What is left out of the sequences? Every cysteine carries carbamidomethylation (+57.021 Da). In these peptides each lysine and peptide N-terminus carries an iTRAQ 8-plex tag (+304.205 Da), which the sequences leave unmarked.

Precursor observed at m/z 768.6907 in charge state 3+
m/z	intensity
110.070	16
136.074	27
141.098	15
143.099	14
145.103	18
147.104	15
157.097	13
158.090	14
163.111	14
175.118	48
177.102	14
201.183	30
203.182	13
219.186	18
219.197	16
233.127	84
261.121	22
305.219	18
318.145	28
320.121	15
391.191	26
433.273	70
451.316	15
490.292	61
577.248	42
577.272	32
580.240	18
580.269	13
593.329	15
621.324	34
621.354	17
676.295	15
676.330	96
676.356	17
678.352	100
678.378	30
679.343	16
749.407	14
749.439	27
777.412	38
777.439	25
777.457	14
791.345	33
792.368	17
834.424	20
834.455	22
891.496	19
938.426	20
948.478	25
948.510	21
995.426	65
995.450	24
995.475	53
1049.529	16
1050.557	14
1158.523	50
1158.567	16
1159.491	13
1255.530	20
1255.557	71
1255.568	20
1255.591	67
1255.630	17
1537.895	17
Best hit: QGMGVGGGTPYGFDVGESER (high)
Mods: only the fixed ones | Calculated mass: 2303.0795 Da | Precursor error: -12.7 ppm | Matched intensity: 55% | Cleavages seen: 16 of 19 | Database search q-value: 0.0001 | Protein: peptidylprolyl isomerase (Ahy_A02g005561, A0A445E752) | Protein positions: 155-174 | Organism: Arachis hypogaea | Precursor neutral mass: 2303.050 Da
What each peak is:
- 136.07: imm(Y)
- 157.10: int GV
- 158.09: y(1)-NH3+
- 175.12: y(1)+
- 233.13: int PY-CO
- 261.12: int PY
- 318.15: int PYG
- 320.12: int GFD
- 391.19: y(3)+
- 433.27: b(1)+
- 490.29: b(2)+
- 577.25: y(5)+
- 580.24: int PYGFD
- 593.33: a(3)+
- 621.32: b(3)+
- 676.33: y(6)+
- 678.35: b(4)+
- 777.41: b(5)+
- 791.35: y(7)+
- 834.46: b(6)+
- 938.43: y(8)+
- 948.48: b(8)+
- 995.45: y(9)+
- 1049.53: b(9)+
- 1158.52: y(10)+
- 1255.56: y(11)+

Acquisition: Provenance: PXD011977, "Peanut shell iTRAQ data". Organism of origin: Arachis hypogaea. Recorded for this sample: run type: fraction series; material: shell; extract: high-pH reversed-phase peptide fraction; itraq channels: mixed treatment conditions. Proteins were digested with trypsin. Spectra were acquired on TripleTOF 5600.